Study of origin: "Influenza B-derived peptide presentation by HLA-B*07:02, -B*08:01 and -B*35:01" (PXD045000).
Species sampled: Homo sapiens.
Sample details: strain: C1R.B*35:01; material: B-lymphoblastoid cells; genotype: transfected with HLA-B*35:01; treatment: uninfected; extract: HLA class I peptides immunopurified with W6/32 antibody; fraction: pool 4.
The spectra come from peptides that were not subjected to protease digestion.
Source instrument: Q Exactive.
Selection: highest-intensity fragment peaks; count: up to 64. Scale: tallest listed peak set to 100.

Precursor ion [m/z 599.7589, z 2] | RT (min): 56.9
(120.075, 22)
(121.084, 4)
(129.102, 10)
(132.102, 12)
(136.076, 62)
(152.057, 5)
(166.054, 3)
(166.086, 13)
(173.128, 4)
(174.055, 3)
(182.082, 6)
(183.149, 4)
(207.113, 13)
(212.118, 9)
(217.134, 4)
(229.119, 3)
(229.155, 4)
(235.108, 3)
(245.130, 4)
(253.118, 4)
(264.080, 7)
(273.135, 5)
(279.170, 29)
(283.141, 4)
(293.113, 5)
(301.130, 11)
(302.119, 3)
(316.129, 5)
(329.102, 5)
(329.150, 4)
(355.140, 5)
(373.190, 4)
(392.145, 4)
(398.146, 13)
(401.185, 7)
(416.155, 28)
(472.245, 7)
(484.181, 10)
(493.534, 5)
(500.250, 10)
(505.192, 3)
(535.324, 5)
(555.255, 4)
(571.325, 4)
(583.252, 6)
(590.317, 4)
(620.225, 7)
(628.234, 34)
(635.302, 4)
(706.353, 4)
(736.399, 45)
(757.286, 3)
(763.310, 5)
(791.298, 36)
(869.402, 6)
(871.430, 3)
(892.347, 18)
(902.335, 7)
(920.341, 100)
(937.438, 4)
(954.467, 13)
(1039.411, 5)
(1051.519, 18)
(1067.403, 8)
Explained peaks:
132.10 → y1
136.08 → imm. Y
273.14 → a2
279.17 → y2
293.11 → internal YE
301.13 → b2
398.15 → b3-H2O
416.16 → b3
505.19 → internal PDYE
628.23 → b5
791.30 → b6
892.35 → a7
902.34 → b7-H2O
920.34 → b7
1039.41 → a8
1067.40 → b8
Candidate sequences: {"HYDPDYEFL": "very high"}
Mass error: +4.5 ppm
Bond coverage: 6 of 8
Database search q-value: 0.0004
From protein: Rap guanine nucleotide exchange factor 1 (RAPGEF1, Q13905)
Location: 385-393
Residues whose order the peaks leave open: H1-Y2, P4-D5